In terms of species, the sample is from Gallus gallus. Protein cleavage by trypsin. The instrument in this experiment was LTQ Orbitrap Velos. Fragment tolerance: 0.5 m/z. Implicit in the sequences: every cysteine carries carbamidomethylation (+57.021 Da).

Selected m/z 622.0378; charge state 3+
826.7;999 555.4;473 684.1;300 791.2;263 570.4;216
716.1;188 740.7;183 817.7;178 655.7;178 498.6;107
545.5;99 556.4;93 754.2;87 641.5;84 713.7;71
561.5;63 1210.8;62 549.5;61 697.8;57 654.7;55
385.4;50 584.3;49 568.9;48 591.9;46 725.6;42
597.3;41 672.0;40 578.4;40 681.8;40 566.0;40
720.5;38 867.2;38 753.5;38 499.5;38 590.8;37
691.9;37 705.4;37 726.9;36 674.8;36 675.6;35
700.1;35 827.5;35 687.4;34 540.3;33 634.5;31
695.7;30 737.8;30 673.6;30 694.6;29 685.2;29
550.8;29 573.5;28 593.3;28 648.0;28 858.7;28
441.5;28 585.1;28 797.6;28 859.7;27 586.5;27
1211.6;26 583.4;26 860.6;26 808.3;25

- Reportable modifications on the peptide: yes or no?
  Negative.

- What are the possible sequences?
    LVATIEQIDRAVGIIPR (very strong)

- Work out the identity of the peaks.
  [(441.5, "y8++"), (498.6, "y4 or b5"), (545.5, "y15-H2O+++"), (555.4, "y5 or y10++"), (570.4, "b10++"), (654.7, "y6"), (655.7, "b12++"), (684.1, "y12++ or b13++"), (725.6, "y7"), (740.7, "y13++ or b14++"), (791.2, "y14++"), (817.7, "y15-H2O++"), (826.7, "y15++"), (1210.8, "b11"), (1211.6, "b11 isotope")]

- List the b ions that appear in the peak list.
  b10, b11 and b12.

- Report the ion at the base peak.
  m/z 826.7, ion y15++, the last 15 residues (ATIEQIDRAVGIIPR), charge 2+.

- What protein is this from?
  Radial spoke head protein 9 homolog (RSPH9, A0A8V0ZAM7), residues 139 to 155.

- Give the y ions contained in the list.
  y6, y7, y8, y14 and y15.